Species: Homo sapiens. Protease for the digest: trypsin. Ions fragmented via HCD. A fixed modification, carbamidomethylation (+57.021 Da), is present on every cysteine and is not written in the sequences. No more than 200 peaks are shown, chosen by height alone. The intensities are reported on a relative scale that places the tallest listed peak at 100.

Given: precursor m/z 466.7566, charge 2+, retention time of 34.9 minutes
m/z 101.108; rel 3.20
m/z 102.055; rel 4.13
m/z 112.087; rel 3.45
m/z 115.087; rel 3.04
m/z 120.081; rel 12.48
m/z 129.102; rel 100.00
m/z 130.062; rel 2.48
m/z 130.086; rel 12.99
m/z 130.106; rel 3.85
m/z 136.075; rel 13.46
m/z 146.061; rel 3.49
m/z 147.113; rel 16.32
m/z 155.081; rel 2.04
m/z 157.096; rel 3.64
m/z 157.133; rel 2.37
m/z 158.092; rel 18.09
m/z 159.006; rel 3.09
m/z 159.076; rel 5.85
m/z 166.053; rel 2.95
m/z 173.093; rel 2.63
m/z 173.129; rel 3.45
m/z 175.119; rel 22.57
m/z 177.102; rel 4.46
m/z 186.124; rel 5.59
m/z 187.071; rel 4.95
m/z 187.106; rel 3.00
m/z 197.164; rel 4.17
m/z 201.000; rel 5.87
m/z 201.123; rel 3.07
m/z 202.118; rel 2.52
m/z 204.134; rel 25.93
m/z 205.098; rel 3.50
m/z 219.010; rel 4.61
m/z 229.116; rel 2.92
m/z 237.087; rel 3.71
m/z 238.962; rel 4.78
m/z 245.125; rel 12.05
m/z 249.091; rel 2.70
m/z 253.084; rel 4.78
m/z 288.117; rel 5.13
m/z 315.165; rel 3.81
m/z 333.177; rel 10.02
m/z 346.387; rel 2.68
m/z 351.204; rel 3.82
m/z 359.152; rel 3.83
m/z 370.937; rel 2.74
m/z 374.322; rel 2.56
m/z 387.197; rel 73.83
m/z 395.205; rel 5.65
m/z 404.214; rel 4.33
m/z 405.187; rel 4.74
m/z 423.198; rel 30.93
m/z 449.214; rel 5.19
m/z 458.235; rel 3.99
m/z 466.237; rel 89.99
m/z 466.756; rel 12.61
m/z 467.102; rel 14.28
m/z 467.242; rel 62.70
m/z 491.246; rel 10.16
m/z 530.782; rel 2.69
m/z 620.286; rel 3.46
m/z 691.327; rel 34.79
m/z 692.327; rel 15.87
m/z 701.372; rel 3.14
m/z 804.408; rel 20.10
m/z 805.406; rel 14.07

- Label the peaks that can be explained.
  y1+ = 147.11; y2+ = 204.13; y3+ = 333.18; y4+ = 404.21; y5+ = 491.25; y6+ = 620.29; y7+ = 691.33; y8+ = 804.41; y1-H2O+ = 129.10; y1-NH3+ = 130.09; y2-H2O+ = 186.12; y2-NH3+ = 187.11; y3-H2O+ = 315.17; a1+ = 101.11; parent++ = 466.76; internal-AES = 288.12; immonium E = 102.06; y1-H2O+ 13C = 130.11; y7+ 13C = 692.33; y8+ 13C = 805.41

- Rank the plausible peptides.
  KLAESAQ(deam)GK
Match probability: 0.99
Could also be: none

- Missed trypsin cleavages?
  1 altogether: after K1.

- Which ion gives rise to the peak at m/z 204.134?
  Peak at m/z 204.134, assigned y2+: the last 2 residues (GK), charge 1+.

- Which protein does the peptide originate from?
  Serpin B10 (SERPINB10, P48595), residues 18 to 26.

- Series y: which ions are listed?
  y1, y2, y3, y4, y5, y6, y7 and y8.